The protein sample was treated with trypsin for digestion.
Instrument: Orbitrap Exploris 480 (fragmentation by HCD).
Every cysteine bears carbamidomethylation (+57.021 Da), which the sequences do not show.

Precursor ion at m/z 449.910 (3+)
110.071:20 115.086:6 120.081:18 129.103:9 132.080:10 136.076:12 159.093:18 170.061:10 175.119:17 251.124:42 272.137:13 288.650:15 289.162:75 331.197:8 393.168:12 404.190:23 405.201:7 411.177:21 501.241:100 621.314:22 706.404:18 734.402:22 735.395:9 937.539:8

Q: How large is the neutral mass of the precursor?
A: First m/z − 1.00728, then × 3: 1346.708 Da.

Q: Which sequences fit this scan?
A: WSHPLLIPDNR (confident, 99%)

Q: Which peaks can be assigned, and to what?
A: immonium H = 110.07; immonium W = 159.09; y1 = 175.12; y4^2+ = 251.12; y2-17 = 272.14; y2 = 289.16; b3-18 = 393.17; y3 = 404.19; b3 = 411.18; y4 = 501.24; b5 = 621.31; a6 = 706.40; b6 = 734.40; y8 = 937.54

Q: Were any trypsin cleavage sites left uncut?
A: No, none.

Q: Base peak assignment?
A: m/z 501.241 is labelled y4, which refers to the last 4 residues (PDNR), charge 1+.

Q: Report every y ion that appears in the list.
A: y1, y2, y3, y4 and y8.

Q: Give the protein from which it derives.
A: EH domain-containing protein 3 (EHD3, Q9NZN3), residues 258 to 268 (other genes whose proteins hold it: 1).